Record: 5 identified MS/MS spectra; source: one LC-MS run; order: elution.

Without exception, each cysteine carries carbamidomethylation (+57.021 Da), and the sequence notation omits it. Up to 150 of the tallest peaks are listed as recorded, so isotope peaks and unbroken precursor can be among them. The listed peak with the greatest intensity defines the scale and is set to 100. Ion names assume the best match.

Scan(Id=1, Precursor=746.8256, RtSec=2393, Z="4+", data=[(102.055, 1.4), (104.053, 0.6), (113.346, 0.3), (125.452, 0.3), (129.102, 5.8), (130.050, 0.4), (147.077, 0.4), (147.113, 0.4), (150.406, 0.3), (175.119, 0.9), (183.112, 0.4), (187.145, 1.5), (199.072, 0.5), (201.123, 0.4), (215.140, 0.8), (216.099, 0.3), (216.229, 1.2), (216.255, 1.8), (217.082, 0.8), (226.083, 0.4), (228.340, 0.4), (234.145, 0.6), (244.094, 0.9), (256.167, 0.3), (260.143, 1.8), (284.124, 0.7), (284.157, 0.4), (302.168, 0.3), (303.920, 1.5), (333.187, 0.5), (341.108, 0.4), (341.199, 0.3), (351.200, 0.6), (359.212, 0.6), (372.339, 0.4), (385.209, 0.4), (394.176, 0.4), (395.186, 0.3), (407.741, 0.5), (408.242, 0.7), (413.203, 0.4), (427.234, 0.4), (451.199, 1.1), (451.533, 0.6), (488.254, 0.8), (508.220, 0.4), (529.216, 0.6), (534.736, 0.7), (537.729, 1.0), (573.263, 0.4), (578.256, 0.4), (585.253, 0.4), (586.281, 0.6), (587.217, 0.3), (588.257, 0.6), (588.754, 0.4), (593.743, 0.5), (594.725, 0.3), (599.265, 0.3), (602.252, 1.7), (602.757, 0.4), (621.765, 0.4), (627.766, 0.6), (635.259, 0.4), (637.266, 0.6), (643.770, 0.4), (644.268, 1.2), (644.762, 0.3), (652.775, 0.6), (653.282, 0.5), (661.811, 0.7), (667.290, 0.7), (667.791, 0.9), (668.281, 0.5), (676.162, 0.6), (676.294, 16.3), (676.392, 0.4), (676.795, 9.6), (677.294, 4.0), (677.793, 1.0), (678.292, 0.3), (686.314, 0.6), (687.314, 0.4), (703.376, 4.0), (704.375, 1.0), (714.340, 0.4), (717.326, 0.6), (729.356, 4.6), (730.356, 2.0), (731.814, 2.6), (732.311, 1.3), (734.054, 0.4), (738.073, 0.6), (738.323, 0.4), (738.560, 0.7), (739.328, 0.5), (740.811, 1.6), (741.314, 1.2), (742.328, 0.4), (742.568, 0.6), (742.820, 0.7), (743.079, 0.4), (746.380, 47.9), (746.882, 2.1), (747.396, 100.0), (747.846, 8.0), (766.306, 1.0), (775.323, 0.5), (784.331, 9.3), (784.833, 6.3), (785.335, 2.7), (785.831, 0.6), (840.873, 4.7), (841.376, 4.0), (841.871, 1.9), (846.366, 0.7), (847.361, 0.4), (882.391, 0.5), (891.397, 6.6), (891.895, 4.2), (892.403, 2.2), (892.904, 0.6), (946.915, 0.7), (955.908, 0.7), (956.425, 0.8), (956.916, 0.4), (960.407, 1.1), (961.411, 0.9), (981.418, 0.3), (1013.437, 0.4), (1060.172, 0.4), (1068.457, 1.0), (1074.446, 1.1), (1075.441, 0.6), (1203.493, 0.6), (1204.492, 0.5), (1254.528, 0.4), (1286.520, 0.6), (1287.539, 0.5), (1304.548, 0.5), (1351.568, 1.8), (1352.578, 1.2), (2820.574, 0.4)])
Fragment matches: immonium E (102.055), immonium M (104.053), y(1)-H2O (129.102), y(1) (147.113), int. LS-H2O (183.112), int. TL-CO (187.145), int. SE-H2O (199.072), int. LS (201.123), int. TL (215.140), int. EN-CO (216.099), int. SE (217.082), int. EN-H2O (226.083), y(2) (234.145), int. EN (244.094), b(2) (260.143), int. EPG (284.124), b(3)-H2O (341.199), b(3) (359.212), y(3) (394.176), y(12)+++ (451.199), y(12)+++ isotope (451.533), b(4) (488.254), y(4) (508.220), b(9)-NH3++ (529.216), y(9)++ (534.736), b(9)++ (537.729), int. PGESSK (586.281), b(10)-NH3++ (593.743), b(10)++ (602.252), b(10)++ isotope (602.757), y(11)++ (627.766), y(5) (637.266), b(11)-H2O++ (643.770), b(11)-NH3++ (644.268), b(11)++ (652.775), b(11)++ isotope (653.282), y(12)-H2O++ (667.290), y(12)-H2O++ isotope (667.791), y(12)++ (676.294), y(12)++ isotope (676.795), y(12)++ 2nd isotope (677.294), y(12)++ 3rd isotope (677.793), b(6) (717.326), y(13)-H2O++ (731.814), y(13)-H2O++ isotope (732.311), y(13)++ (740.811), y(13)++ isotope (741.314), parent-H2O++++ (742.328), parent-NH3++++ (742.568), parent-NH3++++ isotope (742.820), y(6) (766.306), y(14)-H2O++ (775.323), y(14)++ (784.331), y(14)++ isotope (784.833), y(14)++ 2nd isotope (785.335), y(14)++ 3rd isotope (785.831), y(15)++ (840.873), y(15)++ isotope (841.376), y(15)++ 2nd isotope (841.871), b(7) (846.366), y(16)-H2O++ (882.391), y(16)++ (891.397), y(16)++ isotope (891.895), y(16)++ 2nd isotope (892.403), y(16)++ 3rd isotope (892.904), y(17)-H2O++ (946.915), y(17)++ (955.908), b(8) (960.407), b(8) isotope (961.411), y(9) (1068.457), b(9) (1074.446), b(9) isotope (1075.441), b(10) (1203.493), b(10) isotope (1204.492), y(11) (1254.528), b(11)-H2O (1286.520), b(11) (1304.548), y(12) (1351.568), y(12) isotope (1352.578)
Peptide call: MKVENDENNETLSEPGESSKEENCSK [secure]
Calculated mass: 2983.2659 Da
Error: +2.5 ppm
Bond coverage: 20 of 25
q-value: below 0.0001
Protein: Swi5-dependent recombination DNA repair protein 1 homolog (Sfr1, Q8BP27)
Protein's organism: Mus musculus

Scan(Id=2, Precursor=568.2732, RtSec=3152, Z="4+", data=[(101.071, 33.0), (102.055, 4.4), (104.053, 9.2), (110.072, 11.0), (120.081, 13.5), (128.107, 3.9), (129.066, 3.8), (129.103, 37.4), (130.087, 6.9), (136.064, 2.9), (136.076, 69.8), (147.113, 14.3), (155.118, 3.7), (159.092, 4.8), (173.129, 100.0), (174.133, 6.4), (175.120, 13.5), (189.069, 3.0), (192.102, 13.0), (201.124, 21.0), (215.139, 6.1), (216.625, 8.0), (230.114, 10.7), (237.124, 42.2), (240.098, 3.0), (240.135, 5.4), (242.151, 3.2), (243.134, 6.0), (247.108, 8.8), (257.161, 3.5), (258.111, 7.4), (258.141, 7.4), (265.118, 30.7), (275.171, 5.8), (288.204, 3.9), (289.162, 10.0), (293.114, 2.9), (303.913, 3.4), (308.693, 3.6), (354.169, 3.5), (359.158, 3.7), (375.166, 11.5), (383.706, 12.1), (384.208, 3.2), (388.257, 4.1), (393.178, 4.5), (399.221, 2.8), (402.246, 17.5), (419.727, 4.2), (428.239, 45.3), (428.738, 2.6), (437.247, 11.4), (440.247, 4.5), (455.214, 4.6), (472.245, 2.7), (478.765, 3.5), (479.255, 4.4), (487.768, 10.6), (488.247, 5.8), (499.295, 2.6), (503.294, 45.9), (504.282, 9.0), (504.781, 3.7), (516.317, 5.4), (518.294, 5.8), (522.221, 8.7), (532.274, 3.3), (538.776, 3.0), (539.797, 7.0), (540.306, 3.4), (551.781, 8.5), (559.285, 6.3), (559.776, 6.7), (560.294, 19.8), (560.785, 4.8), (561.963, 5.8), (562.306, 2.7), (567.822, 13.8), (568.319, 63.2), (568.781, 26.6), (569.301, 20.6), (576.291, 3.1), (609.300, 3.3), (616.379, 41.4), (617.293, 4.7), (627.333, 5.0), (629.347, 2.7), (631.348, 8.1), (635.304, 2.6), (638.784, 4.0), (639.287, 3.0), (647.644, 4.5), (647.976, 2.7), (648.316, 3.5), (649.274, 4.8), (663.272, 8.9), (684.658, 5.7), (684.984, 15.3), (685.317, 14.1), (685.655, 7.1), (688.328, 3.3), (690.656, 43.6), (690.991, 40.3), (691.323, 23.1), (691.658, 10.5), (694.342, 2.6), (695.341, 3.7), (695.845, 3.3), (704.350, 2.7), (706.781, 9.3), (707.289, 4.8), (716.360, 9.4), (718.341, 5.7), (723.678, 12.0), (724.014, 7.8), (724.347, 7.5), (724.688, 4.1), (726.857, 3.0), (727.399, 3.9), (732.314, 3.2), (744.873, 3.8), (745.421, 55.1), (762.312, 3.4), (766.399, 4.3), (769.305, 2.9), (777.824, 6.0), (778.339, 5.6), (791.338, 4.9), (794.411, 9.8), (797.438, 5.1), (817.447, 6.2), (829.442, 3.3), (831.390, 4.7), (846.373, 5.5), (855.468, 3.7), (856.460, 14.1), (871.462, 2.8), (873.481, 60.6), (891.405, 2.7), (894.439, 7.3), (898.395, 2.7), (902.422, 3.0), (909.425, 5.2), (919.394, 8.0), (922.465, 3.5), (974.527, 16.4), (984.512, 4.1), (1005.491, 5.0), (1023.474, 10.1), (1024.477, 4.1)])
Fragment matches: immonium Q (101.071), immonium E (102.055), immonium F (120.081), y(1)-H2O (129.103), y(1)-NH3 (130.087), immonium Y (136.076), y(1) (147.113), a(2) (173.129), a(2) isotope (174.133), b(2) (201.124), y(2)-H2O (257.161), y(2)-NH3 (258.141), y(2) (275.171), y(3) (388.257), y(7)++ (455.214), y(4)-NH3 (499.295), y(4) (516.317), y(9)++ (576.291), y(14)+++ (609.300), y(5) (631.348), y(15)+++ (647.644), y(15)+++ isotope (647.976), y(15)+++ 2nd isotope (648.316), y(16)+++ (690.656), y(16)+++ isotope (690.991), y(16)+++ 2nd isotope (691.323), y(16)+++ 3rd isotope (691.658), y(11)-H2O++ (695.341), y(11)-H2O++ isotope (695.845), y(11)++ (704.350), y(17)+++ (723.678), y(17)+++ isotope (724.014), y(17)+++ 2nd isotope (724.347), y(6) (794.411), b(7)-NH3 (846.373), y(7) (909.425), y(8) (1023.474), y(8) isotope (1024.477)
Peptide call: TVEDRFDQQKNDYDQLQK [secure]
Calculated mass: 2269.0611 Da
Error: +1.1 ppm
Bond coverage: 14 of 17
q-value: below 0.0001
Protein: Desmoplakin (Dsp, E9Q557)
Protein's organism: Mus musculus

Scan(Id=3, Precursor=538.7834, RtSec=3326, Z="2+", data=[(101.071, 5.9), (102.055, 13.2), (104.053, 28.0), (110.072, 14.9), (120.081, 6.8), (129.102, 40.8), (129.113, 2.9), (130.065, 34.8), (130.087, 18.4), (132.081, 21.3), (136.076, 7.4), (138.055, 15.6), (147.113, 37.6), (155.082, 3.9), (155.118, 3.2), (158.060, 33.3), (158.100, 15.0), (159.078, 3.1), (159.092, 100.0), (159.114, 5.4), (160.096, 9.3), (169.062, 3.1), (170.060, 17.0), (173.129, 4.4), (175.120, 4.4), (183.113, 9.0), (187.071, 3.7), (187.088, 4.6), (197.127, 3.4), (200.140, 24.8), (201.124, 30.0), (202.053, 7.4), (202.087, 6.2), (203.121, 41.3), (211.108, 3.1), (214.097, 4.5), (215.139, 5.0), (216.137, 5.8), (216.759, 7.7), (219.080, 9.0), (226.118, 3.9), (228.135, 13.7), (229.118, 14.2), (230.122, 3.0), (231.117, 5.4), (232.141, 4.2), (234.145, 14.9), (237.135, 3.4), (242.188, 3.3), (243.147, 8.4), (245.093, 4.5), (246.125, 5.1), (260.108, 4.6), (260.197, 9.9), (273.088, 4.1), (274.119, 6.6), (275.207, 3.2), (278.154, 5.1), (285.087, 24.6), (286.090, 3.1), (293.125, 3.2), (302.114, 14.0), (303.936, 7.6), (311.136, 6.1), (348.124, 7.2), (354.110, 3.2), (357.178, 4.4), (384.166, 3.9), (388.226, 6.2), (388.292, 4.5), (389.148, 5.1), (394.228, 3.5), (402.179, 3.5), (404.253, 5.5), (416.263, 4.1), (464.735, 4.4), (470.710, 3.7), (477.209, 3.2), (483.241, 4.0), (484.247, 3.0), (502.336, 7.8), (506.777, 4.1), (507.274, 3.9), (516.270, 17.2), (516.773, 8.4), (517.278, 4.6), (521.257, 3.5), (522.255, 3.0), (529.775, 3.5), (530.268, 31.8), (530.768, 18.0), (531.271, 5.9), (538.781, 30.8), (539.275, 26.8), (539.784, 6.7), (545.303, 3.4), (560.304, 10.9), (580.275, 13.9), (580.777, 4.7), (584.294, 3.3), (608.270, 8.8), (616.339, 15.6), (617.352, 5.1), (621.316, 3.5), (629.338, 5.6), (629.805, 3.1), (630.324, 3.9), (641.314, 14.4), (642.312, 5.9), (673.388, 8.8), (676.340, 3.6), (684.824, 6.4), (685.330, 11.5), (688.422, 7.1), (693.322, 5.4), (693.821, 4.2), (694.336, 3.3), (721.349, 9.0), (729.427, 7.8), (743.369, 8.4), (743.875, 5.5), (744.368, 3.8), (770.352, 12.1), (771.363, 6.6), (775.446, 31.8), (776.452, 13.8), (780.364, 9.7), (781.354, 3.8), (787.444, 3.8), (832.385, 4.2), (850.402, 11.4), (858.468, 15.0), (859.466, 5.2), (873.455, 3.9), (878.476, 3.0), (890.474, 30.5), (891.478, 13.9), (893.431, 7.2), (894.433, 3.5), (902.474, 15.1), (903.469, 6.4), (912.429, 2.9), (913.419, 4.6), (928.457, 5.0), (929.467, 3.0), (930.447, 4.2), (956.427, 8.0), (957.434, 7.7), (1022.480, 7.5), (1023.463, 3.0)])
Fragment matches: y(1)-H2O (129.102), y(1)-NH3 (130.087), y(1) (147.113), immonium W (159.092), immonium W isotope (160.096), y(2)-H2O (242.188), y(2) (260.197), a(2) (274.119), b(2) (302.114), y(6)++ (388.226), y(3) (388.292), b(3) (389.148), y(4) (502.336), parent-H2O++ (529.775), parent-NH3++ (530.268), parent-NH3++ isotope (530.768), parent-NH3++ 2nd isotope (531.271), parent++ (538.781), y(6) (775.446), y(6) isotope (776.452), y(7)-NH3 (873.455), y(7) (890.474), y(7) isotope (891.478), b(7)-H2O (912.429), b(7)-NH3 (913.419), b(7) (930.447)
Peptide call: WDSWNKLK [probable]
Calculated mass: 1075.5451 Da
Error: +6.7 ppm
Bond coverage: 7 of 7
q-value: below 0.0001
Protein: Acyl-CoA-binding protein (Dbi, P31786)
Protein's organism: Mus musculus

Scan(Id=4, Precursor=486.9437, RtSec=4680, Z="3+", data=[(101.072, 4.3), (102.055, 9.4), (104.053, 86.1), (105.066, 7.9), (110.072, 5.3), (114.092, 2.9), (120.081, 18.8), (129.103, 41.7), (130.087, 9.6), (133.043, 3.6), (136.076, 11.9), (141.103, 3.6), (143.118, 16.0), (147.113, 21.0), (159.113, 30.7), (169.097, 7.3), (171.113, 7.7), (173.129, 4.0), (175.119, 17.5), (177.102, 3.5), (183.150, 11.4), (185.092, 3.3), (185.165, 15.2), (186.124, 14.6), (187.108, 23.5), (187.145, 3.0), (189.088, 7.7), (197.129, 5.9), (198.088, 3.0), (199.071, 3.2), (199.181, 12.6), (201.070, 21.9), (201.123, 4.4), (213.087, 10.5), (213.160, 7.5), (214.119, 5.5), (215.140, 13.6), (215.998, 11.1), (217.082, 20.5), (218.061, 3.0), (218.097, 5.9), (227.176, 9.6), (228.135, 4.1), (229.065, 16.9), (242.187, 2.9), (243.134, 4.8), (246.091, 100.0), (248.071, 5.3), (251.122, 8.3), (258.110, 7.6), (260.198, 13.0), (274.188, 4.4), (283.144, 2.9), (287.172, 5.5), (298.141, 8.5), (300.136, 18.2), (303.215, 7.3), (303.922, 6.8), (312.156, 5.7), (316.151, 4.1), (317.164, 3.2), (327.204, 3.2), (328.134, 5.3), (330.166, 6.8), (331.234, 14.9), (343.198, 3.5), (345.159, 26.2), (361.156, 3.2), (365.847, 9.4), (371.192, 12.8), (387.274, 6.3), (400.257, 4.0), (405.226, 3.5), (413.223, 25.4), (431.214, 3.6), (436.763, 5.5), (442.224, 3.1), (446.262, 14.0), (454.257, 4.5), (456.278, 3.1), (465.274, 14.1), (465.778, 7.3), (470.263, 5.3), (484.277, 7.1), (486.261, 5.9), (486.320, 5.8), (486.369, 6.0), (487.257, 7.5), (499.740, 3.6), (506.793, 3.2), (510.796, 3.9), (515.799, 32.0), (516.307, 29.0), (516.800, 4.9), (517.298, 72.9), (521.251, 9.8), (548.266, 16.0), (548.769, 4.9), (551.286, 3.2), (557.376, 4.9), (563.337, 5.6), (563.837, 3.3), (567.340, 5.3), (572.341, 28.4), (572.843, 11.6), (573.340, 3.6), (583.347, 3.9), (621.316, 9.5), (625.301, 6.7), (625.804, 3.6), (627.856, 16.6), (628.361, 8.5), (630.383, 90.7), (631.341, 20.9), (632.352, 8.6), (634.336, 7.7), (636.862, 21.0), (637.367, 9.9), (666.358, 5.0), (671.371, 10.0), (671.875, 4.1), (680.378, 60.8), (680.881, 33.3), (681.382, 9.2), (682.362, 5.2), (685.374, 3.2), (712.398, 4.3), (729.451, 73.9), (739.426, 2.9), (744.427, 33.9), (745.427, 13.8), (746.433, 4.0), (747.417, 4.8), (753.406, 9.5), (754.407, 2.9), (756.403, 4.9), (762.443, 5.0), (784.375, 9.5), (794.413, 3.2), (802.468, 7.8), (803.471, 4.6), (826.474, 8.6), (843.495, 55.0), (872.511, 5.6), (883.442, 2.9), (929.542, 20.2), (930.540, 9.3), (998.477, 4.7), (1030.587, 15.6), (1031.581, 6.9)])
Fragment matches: immonium E (102.055), a(2) (159.113), b(2)-H2O (169.097), y(1) (175.119), b(2) (187.108), y(2) (274.188), int. TGK (287.172), b(3)-H2O (298.141), int. SEL-H2O (312.156), b(3) (316.151), int. SEL (330.166), y(3) (387.274), int. LTGK (400.257), int. SELT (431.214), y(7)++ (436.763), y(8)++ (465.274), y(8)++ isotope (465.778), y(9)-H2O++ (506.793), y(9)++ (515.799), y(10)-H2O++ (563.337), y(10)-H2O++ isotope (563.837), y(10)++ (572.341), y(10)++ isotope (572.843), y(10)++ 2nd isotope (573.340), y(11)-H2O++ (627.856), y(11)-H2O++ isotope (628.361), y(5) (631.341), y(11)++ (636.862), y(11)++ isotope (637.367), y(12)-H2O++ (671.371), y(12)-H2O++ isotope (671.875), y(12)++ (680.378), y(12)++ isotope (680.881), y(12)++ 2nd isotope (681.382), y(6) (744.427), y(6) isotope (745.427), y(6) 2nd isotope (746.433), y(8) (929.542), y(8) isotope (930.540), y(9) (1030.587)
Peptide call: VSELTGKLDELVR [secure]
Calculated mass: 1457.8090 Da
Error: +0.2 ppm
Bond coverage: 11 of 12
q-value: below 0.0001
Protein: GRIP and coiled-coil domain-containing protein 2 (Gcc2, Q8CHG3)
Protein's organism: Mus musculus
Looks chimeric with: MNVLADALK [z=2] - y(1) (147.113), b(2) (246.091), y(2) (260.198), y(3) (331.234), b(3) (345.159), y(4) (446.262), y(5) (517.298), y(6) (630.383), y(7) (729.451), y(8) (843.495)

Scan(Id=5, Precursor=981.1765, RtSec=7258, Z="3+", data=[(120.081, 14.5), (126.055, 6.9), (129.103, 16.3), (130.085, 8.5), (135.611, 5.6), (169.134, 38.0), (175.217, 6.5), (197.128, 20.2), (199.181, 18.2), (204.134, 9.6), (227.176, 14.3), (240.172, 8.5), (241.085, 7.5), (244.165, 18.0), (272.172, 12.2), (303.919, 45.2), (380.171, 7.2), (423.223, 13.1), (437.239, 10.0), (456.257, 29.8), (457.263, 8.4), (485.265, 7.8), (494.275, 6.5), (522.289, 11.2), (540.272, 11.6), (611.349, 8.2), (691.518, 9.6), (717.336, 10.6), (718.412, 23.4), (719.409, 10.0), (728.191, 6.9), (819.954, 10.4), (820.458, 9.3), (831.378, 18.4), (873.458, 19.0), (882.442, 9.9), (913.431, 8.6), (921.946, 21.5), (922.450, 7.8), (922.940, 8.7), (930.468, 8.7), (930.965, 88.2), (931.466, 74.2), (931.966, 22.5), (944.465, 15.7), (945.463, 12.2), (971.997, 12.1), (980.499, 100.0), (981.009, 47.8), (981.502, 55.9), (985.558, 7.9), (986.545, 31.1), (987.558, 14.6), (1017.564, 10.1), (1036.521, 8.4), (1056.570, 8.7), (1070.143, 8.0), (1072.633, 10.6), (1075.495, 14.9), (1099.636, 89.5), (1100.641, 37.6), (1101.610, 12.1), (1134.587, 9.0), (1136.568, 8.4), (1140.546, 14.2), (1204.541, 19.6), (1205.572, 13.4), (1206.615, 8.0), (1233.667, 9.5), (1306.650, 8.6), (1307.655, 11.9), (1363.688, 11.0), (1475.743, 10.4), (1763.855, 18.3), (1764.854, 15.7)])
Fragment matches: immonium F (120.081), y(2) (272.172), b(7)++ (437.239), y(4) (456.257), y(4) isotope (457.263), b(8)-NH3++ (485.265), y(6) (717.336), b(15)++ (819.954), b(15)++ isotope (820.458), y(7) (831.378), b(7) (873.458), y(17)-NH3++ (913.431), y(17)++ (921.946), y(17)++ isotope (922.450), y(8) (944.465), y(8) isotope (945.463), b(8) (986.545), y(9) (1075.495), b(9) (1099.636), b(9) isotope (1100.641), y(10)-CH4SO (1140.546), y(10) (1204.541)
Peptide call: RVPFMELIIPGITNGVEMLNNM(ox)PSPR [probable]
Calculated mass: 2940.5024 Da
Error: +1.8 ppm
Bond coverage: 11 of 25
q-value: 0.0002
Protein: Sulfotransferase 1 family member D1 (Sult1d1, Q3UZZ6)
Protein's organism: Mus musculus

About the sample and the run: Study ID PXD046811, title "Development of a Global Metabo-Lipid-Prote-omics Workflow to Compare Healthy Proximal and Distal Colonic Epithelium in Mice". The sample was taken from Mus musculus. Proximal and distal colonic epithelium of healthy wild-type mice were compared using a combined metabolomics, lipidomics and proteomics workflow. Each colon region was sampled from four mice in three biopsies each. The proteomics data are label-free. Experimental condition: genotype: wild type; health: healthy. The proteins underwent trypsin digestion. Recorded with HCD fragmentation (instrument: Q Exactive HF-X).